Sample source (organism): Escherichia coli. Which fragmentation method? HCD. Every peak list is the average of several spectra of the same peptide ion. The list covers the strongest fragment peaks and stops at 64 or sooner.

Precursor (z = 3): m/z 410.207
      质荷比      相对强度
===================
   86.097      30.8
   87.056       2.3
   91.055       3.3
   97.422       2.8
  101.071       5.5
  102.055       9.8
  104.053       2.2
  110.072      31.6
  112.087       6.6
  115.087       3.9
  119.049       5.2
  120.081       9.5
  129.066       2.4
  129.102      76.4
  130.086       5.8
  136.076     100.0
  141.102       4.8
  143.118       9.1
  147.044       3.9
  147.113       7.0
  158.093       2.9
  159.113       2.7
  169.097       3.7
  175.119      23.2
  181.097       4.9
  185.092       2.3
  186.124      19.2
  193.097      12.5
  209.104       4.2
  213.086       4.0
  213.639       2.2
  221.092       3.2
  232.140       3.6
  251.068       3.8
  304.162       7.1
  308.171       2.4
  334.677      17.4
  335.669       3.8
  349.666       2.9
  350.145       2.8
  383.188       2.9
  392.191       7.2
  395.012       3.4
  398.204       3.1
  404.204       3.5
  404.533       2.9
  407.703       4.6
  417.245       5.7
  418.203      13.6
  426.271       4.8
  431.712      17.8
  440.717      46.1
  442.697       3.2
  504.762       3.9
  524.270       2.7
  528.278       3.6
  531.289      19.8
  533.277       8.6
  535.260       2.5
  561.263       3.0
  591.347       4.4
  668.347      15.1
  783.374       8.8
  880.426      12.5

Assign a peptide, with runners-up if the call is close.
- YGKPN[Deamidated]HLNER	0.99

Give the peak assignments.
136.08 imm Y | 440.72 y7++ | 110.07 imm H | 86.10 imm L/I | 175.12 y1 | 531.29 y4 | 186.12 internal GK | 431.71 y7-H2O++ | 334.68 y5++ | 668.35 y5 | 418.20 y3 | 880.43 y7 | 193.10 a2 | 102.06 imm E | 783.37 y6 | 533.28 y9++ | 392.19 y6++ | 304.16 y2 | 112.09 imm R-NH3 | 213.09 internal PN[Deamidated] | 504.76 y8++ | 404.20 precursor-H2O+++ | 221.09 b2 | 398.20 internal GKPN[Deamidated] | 561.26 b5 | 158.09 y1-NH3 | 349.67 b6++ | 383.19 y6-H2O++ | 404.53 precursor-NH3+++ | 350.15 internal PN[Deamidated]H | 524.27 y9-H2O++ | 87.06 imm N | 185.09 internal PN[Deamidated]-CO

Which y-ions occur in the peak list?
y1, y2, y3, y4, y5, y6, y7, y8 and y9.

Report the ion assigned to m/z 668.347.
m/z 668.347 is due to y5, that is, the last 5 residues (HLNER), charge 1+.